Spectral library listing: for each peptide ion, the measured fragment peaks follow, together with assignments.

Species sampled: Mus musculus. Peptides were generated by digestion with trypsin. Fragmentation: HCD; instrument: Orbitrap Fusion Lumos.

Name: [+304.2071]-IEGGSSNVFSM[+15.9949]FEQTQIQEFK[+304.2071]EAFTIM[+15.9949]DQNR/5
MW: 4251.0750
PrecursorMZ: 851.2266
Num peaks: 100
101.0707 18 Imm-Q
102.0547 9 Imm-E
110.0711 6
120.0808 26 Imm-F
175.1187 9 y1
178.2612 100
195.8644 5
197.1282 5
212.1029 9
230.1137 8
230.1704 13
231.1123 6
240.0974 5
242.1499 11
258.1086 11
305.2143 18 tag ion
341.1463 5
388.2885 24
390.3030 6 a1
417.2209 32 y3
418.2988 27 b1
428.2391 9
429.1797 6
451.3192 19
524.7825 17
532.2466 14 y4
547.3412 12 b2
562.3508 8
580.3754 6
582.3873 5
590.3484 8
604.3633 9 b3
615.2852 13 y5-CH4SO
638.9282 8
640.2722 7
661.3848 21 b4
679.2849 18 y5
702.9565 11
709.4229 23 int. EFK[+304.2071]
728.3682 10 y6-CH4SO
730.4083 5 b5-H2O
742.8885 6
748.4146 16 b5
765.4030 8
780.4558 6 int. FK[+304.2071]EA
792.3676 11 y6
805.9381 7
807.4132 18
810.4991 5
812.4067 13
817.4381 6 b6-H2O
820.4532 7
821.4051 36
821.9106 45
824.5001 17
829.4179 16 y7-CH4SO
835.4527 13 b6
836.9352 8 y11^2
838.4637 8 int. EFK[+304.2071]E
854.4182 7
872.5341 8
874.0313 6
874.5349 10
876.9311 8
878.4775 7 y12-CH4SO^2
885.4365 17
885.9346 24
893.4141 16 y7
910.4702 9 y12^2
926.9579 13
927.4579 18
933.9863 7
935.9658 26
939.0638 8
943.4926 15
944.4747 5
949.4918 33 b7
960.4658 5
966.5272 6
967.5147 5
975.4940 11
976.4804 30 y8-CH4SO
986.4945 6
990.9829 11
998.5107 6
999.9885 13
1003.5752 12
1007.0222 10 y14-CH4SO^2
1007.5284 19 y14-CH4SO^2 M+1
1030.5166 6 y14-NH3^2
1031.0114 8 y14-NH3^2 M+1
1039.0239 9 y14^2
1039.5205 14 y14^2 M+1
1040.4846 20 y8
1045.3749 5
1047.5255 6 y9-CH4SO
1048.5601 20 b8
1053.6056 5
1096.0592 6
1195.6289 31 b9
Confidence in the match: firm

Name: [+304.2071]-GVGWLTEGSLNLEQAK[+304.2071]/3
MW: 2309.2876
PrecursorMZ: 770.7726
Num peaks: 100
101.0707 4 Imm-Q
110.0711 4
120.0808 6
136.0756 3
155.0811 3
158.9641 5
159.0918 12 Imm-W
173.1283 4 int. SL-CO
178.2596 33
181.0348 4
197.1287 6 int. LT-H2O
200.1390 11 int. LN-CO
201.1235 5 int. SL
203.1021 4 int. TE-CO
210.0252 4
211.1083 4
213.0865 5 int. TE-H2O
215.1387 7 int. LT
228.1340 22 int. LN
230.1702 17
231.0972 12 int. TE
232.1775 5
238.0816 6
240.0976 7
240.1340 5
243.1341 3 int. LE
244.1075 4 int. GW
256.0927 5 int. EGS-H2O
274.1032 3 int. EGS
288.1192 9 int. TEG
305.2143 15 tag ion
316.7061 6
323.1711 4
323.2252 3
338.7091 3
352.7058 17
357.1407 6
357.1765 6 int. NLE
362.2365 10 b1
372.1871 4 int. GSLN
375.1506 3 int. TEGS
388.2877 10
409.2497 15
430.7607 3
433.3098 4 a2
450.3173 5
450.7666 21
451.3202 100 y1
457.2449 4
459.7726 22
461.3040 26 b2
470.2265 6
485.2729 4
515.2902 12
518.3256 34 b3
522.3577 83 y2
536.3512 3
543.7986 5
544.3011 6
552.8069 7
578.3099 6
578.8121 6
587.8214 3
596.3189 4
629.8550 3
632.4053 7 y3-H2O
633.3906 20 y3-NH3
650.4177 42 y3
676.4103 19 a4
688.4343 3
704.4060 85 b4
704.4752 4
710.3840 4
757.9244 4
761.4473 11 y4-H2O
766.4246 14
779.4591 50 y4
789.4944 8 a5
817.4904 68 b5
874.5344 4 y5-H2O
875.5167 5 y5-NH3
892.5419 15 y5
900.5291 7 b6-H2O
918.5393 23 b6
989.5674 6 y6-NH3
1006.5891 16 y6
1029.5648 5 b7-H2O
1047.5817 17 b7
1104.6023 9 b8
1164.6440 4
1173.6237 25 b9-H2O
1191.6340 14 b9
1211.6782 3
1287.7168 5
1383.6925 7
1384.6976 9
1386.7041 3
1419.7612 7
1578.7837 4
1659.9065 3
Confidence in the match: firm

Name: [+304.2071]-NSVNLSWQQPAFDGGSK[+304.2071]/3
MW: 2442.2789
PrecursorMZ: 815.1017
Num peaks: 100
101.0710 9 Imm-Q
120.0810 16 Imm-F
141.1024 19 int. PA-CO
146.0925 7
159.0919 100 Imm-W
169.0973 33 int. PA
170.0603 9
178.2581 10
187.0869 10
191.1178 5
204.1135 8
209.0925 3
228.1345 4 int. NL
230.1705 10
232.1773 9
239.1142 15
240.0983 18
246.1239 12 int. SW-CO
252.1354 4
256.1083 4 int. SW-H2O
257.1249 18 int. QQ
263.1029 4 int. FD
274.1190 17 int. SW
280.1294 6
289.1853 5 y3-H2O^2
294.1779 3
297.1559 14 int. QPA
298.1191 21
303.1835 10
305.2145 13 tag ion
315.1457 21 int. WQ
316.1667 7 int. PAF
320.1248 4 int. FDG
323.2256 4
334.1399 3 int. AFD
360.2045 7
388.2892 8
399.2037 3
402.1779 6 int. SWQ
409.1515 8
416.7466 11
419.2581 21 b1
426.1774 5
431.1933 21 int. PAFD
443.2046 6 int. WQQ
451.2602 8
451.3204 43 y1
451.7513 4
460.2622 8
478.2946 5 a2
488.2783 5 b2-H2O
506.2903 36 b2
530.7959 3
532.7899 4 y8-H2O^2
538.3533 29 y2
541.7946 21 y8^2
544.2973 13
577.3636 13 a3
587.3483 6 b3-H2O
595.3748 26 y3
596.8182 11 y9-H2O^2
605.3592 54 b3
608.3291 3
622.3878 3
634.3860 3 y4-H2O
651.3950 4
652.3961 97 y4
681.3619 7
691.4080 7 a4
718.4020 4
719.4022 99 b4
749.4146 6 y5-H2O
766.4184 3
767.4237 61 y5
788.4951 4
804.4924 17 a5
832.4865 77 b5
884.4800 5
891.5231 7 a6
901.5083 73 b6-H2O
914.4913 38 y6
918.5160 3
919.5187 99 b6
928.4682 3
985.5293 19 y7
1059.5925 5
1064.5721 9 y8-H2O
1077.6027 10 a7
1081.5776 3
1082.5820 94 y8
1087.5887 19 b7-H2O
1104.5969 4
1105.5996 16 b7
1122.6230 7
1192.6370 4 y9-H2O
1193.6172 11 y9-NH3
1216.6371 4 b8-NH3
1233.6578 15 b8
1250.6824 5
1361.7192 8 b9
Confidence in the match: firm